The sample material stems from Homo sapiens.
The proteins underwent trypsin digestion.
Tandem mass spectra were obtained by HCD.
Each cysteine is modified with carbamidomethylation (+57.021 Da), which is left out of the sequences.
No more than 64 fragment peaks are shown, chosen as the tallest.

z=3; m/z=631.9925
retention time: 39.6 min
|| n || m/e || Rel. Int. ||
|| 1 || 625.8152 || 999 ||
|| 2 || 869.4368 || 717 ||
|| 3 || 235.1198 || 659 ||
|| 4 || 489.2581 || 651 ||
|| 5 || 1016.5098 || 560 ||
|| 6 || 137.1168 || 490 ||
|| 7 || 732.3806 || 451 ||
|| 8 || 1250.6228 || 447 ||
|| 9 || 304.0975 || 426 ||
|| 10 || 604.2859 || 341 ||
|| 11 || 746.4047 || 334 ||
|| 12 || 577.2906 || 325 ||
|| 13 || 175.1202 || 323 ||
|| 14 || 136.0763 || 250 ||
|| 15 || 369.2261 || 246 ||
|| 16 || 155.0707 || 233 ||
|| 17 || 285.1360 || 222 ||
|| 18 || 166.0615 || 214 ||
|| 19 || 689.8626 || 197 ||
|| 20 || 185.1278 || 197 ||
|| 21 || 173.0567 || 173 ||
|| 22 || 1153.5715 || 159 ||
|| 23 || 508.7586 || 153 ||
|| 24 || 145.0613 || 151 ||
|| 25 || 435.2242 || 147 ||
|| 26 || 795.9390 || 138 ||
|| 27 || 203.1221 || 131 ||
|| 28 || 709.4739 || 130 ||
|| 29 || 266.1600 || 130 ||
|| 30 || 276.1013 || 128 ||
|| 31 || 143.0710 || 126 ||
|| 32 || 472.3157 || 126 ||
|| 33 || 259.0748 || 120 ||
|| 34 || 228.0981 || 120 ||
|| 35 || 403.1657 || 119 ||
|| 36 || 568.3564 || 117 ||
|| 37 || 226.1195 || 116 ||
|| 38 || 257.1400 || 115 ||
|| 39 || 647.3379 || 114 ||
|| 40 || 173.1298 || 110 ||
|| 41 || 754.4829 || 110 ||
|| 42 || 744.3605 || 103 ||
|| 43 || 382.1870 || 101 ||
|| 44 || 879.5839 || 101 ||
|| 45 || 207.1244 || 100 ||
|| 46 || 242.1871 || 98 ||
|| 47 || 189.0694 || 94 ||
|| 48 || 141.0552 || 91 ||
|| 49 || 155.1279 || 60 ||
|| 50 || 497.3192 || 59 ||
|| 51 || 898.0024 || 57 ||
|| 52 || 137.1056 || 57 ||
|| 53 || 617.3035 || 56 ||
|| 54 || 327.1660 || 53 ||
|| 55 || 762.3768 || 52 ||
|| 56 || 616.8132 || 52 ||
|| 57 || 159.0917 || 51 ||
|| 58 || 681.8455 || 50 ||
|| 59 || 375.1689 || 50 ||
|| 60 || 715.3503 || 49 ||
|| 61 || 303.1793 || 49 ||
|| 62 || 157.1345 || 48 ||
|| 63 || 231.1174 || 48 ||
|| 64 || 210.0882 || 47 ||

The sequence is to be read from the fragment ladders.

The precursor sits at m/z 631.9925 with charge 3+, so the neutral mass is 1892.956 Da.

From a start of water plus a proton (19.018), the y ions read from the C-terminal end:
y1 175.1202: +156.1024 = R
y2 303.1793: +128.0591 = Q
y3 489.2581: +186.0788 = W
y4 604.2859: +115.0278 = D
y5 732.3806: +128.0947 = K
y6 869.4368: +137.0562 = H
y7 1016.5098: +147.0730 = F
y8 1153.5715: +137.0617 = H
y9 1250.6228: +97.0513 = P
Last y -> MH+ (whole peptide): 643.34 = an open gap

The b series is read from the N-terminus and starts from a proton (1.007):
b2 173.0567: +172.0494 = a gap that fits D + G (order open)
b3 304.0975: +131.0408 = M
b4 403.1657: +99.0682 = V

The complement of y 1250.6228 lies 241.18 from b 403.1657: a gap that fits K + L/I (order open)

From these steps alone: (172.0494 Da)MV(241.18 Da)PHFHKDWQR.

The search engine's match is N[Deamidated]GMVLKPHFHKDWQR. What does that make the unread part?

N[Deamidated]G weighs 172.048, for the gap of 172.0494.
LK weighs 241.179, for the gap of 241.18.
Total: 1892.947 Da calculated, 1892.956 Da from the precursor.

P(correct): 0.99
Labelled peaks: 175.12 y1 | 303.18 y2 | 489.26 y3 | 604.29 y4 | 732.38 y5 | 869.44 y6 | 435.22 y6(2+) | 1016.51 y7 | 508.76 y7(2+) | 1153.57 y8 | 577.29 y8(2+) | 1250.62 y9 | 625.82 y9(2+) | 689.86 y10(2+) | 746.40 y11(2+) | 795.94 y12(2+) | 173.06 b2 | 304.10 b3 | 403.17 b4 | 715.35 y5-NH3 | 616.81 y9-H2O(2+) | 617.30 y9-NH3(2+) | 145.06 a2 | 276.10 a3 | 375.17 a4 | 189.07 internal-GM | 203.12 internal-MV-CO | 207.12 internal-PH-CO | 231.12 internal-MV | 235.12 internal-PH | 242.19 internal-LK | 257.14 internal-HF-CO | 266.16 internal-HK | 285.14 internal-HF | 382.19 internal-PHF | 159.09 imm(W)